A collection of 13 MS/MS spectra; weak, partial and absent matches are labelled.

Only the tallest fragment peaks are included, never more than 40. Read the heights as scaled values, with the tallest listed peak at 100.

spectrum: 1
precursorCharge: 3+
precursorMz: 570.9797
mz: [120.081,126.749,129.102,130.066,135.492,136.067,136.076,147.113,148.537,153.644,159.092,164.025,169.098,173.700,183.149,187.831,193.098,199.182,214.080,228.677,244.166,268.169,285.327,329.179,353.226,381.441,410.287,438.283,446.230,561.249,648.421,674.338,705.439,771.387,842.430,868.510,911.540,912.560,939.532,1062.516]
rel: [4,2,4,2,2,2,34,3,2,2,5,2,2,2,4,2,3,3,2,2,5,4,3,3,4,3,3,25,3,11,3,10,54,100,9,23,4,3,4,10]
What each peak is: 147.113 [y1], 244.166 [y2], 446.230 [y4], 561.249 [y5], 674.338 [y6], 771.387 [y7], 842.430 [y8], 1062.516 [y10], 438.283 [b4], 268.169 [b5++], 648.421 [b6], 705.439 [b7], 353.226 [b7++], 868.510 [b8], 939.532 [b9], 129.102 [y1-H2O], 410.287 [a4], 169.098 [PA internal], 136.076 [imm. Y]
Best hit: RPAIPLGYAPLDDSPK isolated at M+1
Reliability: almost certain
Next best: none close

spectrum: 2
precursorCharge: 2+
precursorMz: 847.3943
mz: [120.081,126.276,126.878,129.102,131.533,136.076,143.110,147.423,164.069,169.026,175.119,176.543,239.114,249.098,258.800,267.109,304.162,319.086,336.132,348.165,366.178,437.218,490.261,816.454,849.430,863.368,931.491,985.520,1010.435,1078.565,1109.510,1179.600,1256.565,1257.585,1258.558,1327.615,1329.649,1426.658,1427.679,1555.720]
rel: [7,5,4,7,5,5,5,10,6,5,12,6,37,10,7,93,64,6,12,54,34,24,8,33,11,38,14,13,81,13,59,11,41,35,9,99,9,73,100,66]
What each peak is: 175.119 [y1], 304.162 [y2], 863.368 [y7], 1010.435 [y8], 1109.510 [y9], 1256.565 [y10], 1327.615 [y11], 1426.658 [y12], 1555.720 [y13], 267.109 [b2], 366.178 [b3], 437.218 [b4], 249.098 [b2-H2O], 348.165 [b3-H2O], 1257.585 [b11-NH3], 239.114 [a2], 120.081 [imm. F]
Best hit: HEVAFVFGQMQDER isolated at M+1
Reliability: almost certain
Next best: none close

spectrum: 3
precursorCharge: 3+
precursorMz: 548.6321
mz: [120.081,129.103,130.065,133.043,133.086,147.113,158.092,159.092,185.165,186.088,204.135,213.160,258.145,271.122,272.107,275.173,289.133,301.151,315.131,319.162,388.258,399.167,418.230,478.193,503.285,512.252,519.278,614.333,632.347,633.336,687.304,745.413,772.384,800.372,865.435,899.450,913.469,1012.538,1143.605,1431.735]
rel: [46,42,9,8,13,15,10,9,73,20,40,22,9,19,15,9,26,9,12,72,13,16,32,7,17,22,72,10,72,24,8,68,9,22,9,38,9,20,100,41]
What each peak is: 147.113 [y1], 204.135 [y2], 319.162 [y3], 418.230 [y4], 519.278 [y5], 1143.605 [y10], 1431.735 [y12], 213.160 [b2], 899.450 [b7], 1012.538 [b8], 129.103 [y1-H2O], 301.151 [y3-H2O], 185.165 [a2], 289.133 [C[Carbamidomethyl]K internal], 399.167 [PDW internal], 512.252 [PDWL internal], 133.043 [imm. C(cam)], 159.092 [imm. W]
Best hit: VIC[Carbamidomethyl]KPDWLITVN[Deamidated]GK
Reliability: almost certain
Next best: none close

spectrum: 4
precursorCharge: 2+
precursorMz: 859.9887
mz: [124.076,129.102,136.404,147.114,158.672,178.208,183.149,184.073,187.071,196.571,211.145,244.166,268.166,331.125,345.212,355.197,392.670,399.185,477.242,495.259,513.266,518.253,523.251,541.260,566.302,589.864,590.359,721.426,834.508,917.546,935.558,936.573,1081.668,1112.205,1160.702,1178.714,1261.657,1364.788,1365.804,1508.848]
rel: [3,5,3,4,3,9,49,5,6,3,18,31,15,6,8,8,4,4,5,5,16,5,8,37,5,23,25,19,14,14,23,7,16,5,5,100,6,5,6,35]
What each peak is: 147.114 [y1], 244.166 [y2], 345.212 [y3], 1081.668 [y10], 1178.714 [y11], 589.864 [y11++], 1364.788 [y13], 1508.848 [y15], 211.145 [b2], 268.166 [b3], 355.197 [b4], 541.260 [b6], 1261.657 [b13], 129.102 [y1-H2O], 1160.702 [y11-H2O], 523.251 [b6-H2O], 183.149 [a2], 513.266 [a6], 187.071 [GE internal], 331.125 [GSGE internal], 495.259 [PPVNS internal]
Best hit: PLGSGEPPVNSLLLTPK
Reliability: almost certain
Next best: none close

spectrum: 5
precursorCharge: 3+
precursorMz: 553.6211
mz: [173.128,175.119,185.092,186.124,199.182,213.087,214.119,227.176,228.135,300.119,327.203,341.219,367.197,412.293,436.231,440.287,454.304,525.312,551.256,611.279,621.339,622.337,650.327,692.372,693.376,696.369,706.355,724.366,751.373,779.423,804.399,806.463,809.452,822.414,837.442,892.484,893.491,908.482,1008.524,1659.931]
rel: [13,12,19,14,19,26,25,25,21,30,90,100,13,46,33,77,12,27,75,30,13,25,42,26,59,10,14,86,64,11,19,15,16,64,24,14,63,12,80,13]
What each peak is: 175.119 [y1], 436.231 [y3], 551.256 [y4], 650.327 [y5], 751.373 [y6], 822.414 [y7], 611.279 [b6], 724.366 [b7], 837.442 [b8], 908.482 [b9], 804.399 [y7-H2O], 706.355 [b7-H2O], 696.369 [a7], 809.452 [a8]
Best hit: TLSHGDLIATVN[Deamidated]NFR
Reliability: almost certain
Next best: none close

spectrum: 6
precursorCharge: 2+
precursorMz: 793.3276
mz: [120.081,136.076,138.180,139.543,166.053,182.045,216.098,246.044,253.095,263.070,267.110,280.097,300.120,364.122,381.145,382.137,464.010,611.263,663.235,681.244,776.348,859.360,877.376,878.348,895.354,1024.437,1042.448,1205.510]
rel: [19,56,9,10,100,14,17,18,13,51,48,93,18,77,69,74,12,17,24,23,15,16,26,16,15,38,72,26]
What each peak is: 166.053 [y1], 280.097 [y2], 381.145 [y3], 267.110 [b2], 382.137 [b3], 681.244 [b6], 1042.448 [b9], 1205.510 [b10], 216.098 [y2-CH4SO], 263.070 [y2-NH3], 364.122 [b3-H2O], 663.235 [b6-H2O], 877.376 [b8-H2O], 1024.437 [b9-H2O], 253.095 [HD internal], 300.120 [DPS internal], 120.081 [imm. F], 136.076 [imm. Y]
Best hit: EHDPSDITFYTNM[Oxidation]
Reliability: almost certain
Next best: none close

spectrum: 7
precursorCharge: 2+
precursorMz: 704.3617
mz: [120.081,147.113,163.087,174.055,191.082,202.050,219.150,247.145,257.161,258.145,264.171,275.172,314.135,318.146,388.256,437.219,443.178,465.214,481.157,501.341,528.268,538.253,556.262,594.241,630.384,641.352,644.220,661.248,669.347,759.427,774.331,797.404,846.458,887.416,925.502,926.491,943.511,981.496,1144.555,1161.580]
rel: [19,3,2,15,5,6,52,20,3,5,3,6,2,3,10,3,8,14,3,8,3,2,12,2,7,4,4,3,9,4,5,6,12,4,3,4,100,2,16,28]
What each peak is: 147.113 [y1], 275.172 [y2], 388.256 [y3], 501.341 [y4], 630.384 [y5], 759.427 [y6], 846.458 [y7], 943.511 [y8], 1161.580 [y9], 247.145 [b2], 465.214 [b3], 257.161 [y2-H2O], 258.145 [y2-NH3], 925.502 [y8-H2O], 926.491 [y8-NH3], 1144.555 [y9-NH3], 219.150 [a2], 437.219 [a3], 314.135 [PSE internal], 318.146 [VW[Dioxidation] internal], 443.178 [PSEE internal], 556.262 [PSEEL internal], 669.347 [PSEELL internal], 120.081 [imm. F]
Best hit: FVW[Dioxidation]PSEELLQK
Reliability: highly likely
Next best: none close

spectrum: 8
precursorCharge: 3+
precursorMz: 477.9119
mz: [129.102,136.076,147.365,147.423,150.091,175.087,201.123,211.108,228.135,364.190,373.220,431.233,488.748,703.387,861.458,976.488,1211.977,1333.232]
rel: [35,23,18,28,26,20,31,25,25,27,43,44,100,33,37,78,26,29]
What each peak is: 373.220 [y3], 703.387 [y5], 861.458 [y7], 431.233 [y7++], 976.488 [y8], 488.748 [y8++], 228.135 [b2], 211.108 [b2-NH3]
Best hit: LNEVDSAW[Oxidation]KPTR
Reliability: about even
Next best: none close

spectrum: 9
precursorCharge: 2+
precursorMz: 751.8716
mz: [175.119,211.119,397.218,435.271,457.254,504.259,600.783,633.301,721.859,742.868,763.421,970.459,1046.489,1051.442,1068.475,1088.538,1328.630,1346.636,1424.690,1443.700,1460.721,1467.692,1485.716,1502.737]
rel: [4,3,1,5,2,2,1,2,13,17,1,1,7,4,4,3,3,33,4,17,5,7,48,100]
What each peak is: 175.119 [y1], 435.271 [y3], 504.259 [b4], 633.301 [b5], 1068.475 [b9], 1328.630 [b11], 211.119 [b2-NH3], 1051.442 [b9-NH3], 742.868 [prec-H2O++], 1502.737 [prec]
Best hit: ARFEELNADLFR with a sodium ion in place of a proton (+21.982 Da); the site is not settled
Reliability: about even
Next best: none close

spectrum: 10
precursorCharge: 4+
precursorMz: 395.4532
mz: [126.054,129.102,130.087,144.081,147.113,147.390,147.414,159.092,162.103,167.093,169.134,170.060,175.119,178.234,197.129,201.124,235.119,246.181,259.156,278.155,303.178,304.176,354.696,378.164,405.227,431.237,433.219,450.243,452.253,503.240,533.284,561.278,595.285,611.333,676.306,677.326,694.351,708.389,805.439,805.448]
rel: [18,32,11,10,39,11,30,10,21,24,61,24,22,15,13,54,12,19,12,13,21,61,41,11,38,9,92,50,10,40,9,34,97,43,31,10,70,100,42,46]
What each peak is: 147.113 [y1], 278.155 [y2], 611.333 [y5], 708.389 [y6], 354.696 [y6++], 805.439 [y7], 304.176 [b2], 433.219 [b3], 561.278 [b4], 676.306 [b5], 129.102 [y1-H2O], 130.087 [y1-NH3], 144.081 [b2-NH3++], 405.227 [a3], 533.284 [a4], 235.119 [PH internal]
Best hit: RFEQDPPPPHVMK isolated at M+1
Reliability: almost certain
Next best: none close

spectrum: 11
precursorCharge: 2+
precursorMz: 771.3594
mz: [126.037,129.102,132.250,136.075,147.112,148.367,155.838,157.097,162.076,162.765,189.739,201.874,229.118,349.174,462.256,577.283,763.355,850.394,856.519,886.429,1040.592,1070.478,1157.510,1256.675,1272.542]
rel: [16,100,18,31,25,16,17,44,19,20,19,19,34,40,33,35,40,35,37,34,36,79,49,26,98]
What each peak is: 147.112 [y1], 349.174 [y3], 462.256 [y4], 577.283 [y5], 763.355 [y6], 850.394 [y7], 1070.478 [y9], 1157.510 [y10], 1272.542 [y11], 157.097 [b2], 129.102 [a2], 229.118 [LD internal], 136.075 [imm. Y]
Best hit: GVLDSGYSWDLSDK
Reliability: almost certain
Next best: none close

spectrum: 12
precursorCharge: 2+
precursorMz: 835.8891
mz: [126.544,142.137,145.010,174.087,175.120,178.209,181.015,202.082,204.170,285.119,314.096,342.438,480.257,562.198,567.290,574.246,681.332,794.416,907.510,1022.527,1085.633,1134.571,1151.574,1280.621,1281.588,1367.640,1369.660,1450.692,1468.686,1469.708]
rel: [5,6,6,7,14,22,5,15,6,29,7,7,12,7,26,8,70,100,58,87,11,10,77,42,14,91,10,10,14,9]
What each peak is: 175.120 [y1], 480.257 [y4], 567.290 [y5], 681.332 [y6], 794.416 [y7], 907.510 [y8], 1022.527 [y9], 1151.574 [y10], 1280.621 [y11], 1367.640 [y12], 1468.686 [y13], 202.082 [b2], 1450.692 [y13-H2O], 285.119 [b3-H2O], 174.087 [a2]
Best hit: NSTSEEDILNSSAFR isolated at M+1
Reliability: almost certain
Next best: none close

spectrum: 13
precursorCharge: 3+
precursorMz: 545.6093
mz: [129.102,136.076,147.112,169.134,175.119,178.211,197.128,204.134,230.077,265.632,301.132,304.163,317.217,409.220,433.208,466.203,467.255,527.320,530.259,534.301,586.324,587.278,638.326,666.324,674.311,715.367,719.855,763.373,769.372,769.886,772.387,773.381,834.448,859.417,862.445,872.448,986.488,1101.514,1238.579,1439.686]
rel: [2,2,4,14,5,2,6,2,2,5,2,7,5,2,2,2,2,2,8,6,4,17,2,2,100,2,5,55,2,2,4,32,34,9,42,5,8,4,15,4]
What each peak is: 175.119 [y1], 304.163 [y2], 433.208 [y3], 530.259 [y4], 265.632 [y4++], 587.278 [y5], 674.311 [y6], 773.381 [y7], 872.448 [y8], 986.488 [y9], 1101.514 [y10], 1238.579 [y11], 719.855 [y13++], 769.372 [y14++], 197.128 [b2], 534.301 [b5], 763.373 [b7], 862.445 [b8], 666.324 [b13++], 169.134 [a2], 834.448 [a8], 230.077 [N[Deamidated]N internal], 466.203 [VHN[Deamidated]N internal]
Best hit: PVTVHN[Deamidated]NVVSGPEER
Reliability: highly likely
Next best: PVTVHNN[Deamidated]VVSGPEER (less likely)
The site of the modification is ambiguous.

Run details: Species listed for the study: Spodoptera frugiperda and Trichoplusia ni. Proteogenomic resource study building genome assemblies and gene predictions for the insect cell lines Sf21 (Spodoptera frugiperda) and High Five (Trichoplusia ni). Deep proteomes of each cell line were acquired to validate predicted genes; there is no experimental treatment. Peptides were generated by digestion with trypsin. These are deconvoluted peaks, so an ion of higher charge, the precursor included, can appear at its 1+ m/z.